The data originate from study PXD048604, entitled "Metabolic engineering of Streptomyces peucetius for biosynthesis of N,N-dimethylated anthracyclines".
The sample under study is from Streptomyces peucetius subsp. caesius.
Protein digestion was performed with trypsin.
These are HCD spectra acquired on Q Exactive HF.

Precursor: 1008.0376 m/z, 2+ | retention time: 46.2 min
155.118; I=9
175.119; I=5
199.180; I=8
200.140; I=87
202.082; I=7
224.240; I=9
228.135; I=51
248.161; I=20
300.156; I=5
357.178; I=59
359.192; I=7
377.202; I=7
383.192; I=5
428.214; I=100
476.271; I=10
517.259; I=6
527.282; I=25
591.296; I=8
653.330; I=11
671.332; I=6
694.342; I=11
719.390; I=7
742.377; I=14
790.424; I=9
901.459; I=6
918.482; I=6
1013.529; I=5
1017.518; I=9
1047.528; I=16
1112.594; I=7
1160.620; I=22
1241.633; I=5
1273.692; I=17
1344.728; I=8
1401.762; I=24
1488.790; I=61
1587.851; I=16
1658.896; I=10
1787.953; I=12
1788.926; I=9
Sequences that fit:
1. (cam)-AVEAVSGALLEQAKDVETK [moderate, 75%]
Measured neutral mass: 2014.061 Da
Interpreted peaks:
ion	m/z
y2	248.16
y3	377.20
y4	476.27
y5	591.30
y6	719.39
y7	790.42
y8	918.48
y9	1047.53
y10	1160.62
y11	1273.69
y12	1344.73
y13	1401.76
y14	1488.79
y15	1587.85
y16	1658.90
y17	1787.95
b2	228.14
b3	357.18
b4	428.21
b5	527.28
b7	671.33
b8	742.38
y3-H2O	359.19
y8-NH3	901.46
b7-H2O	653.33
a2	200.14
int. VEA	300.16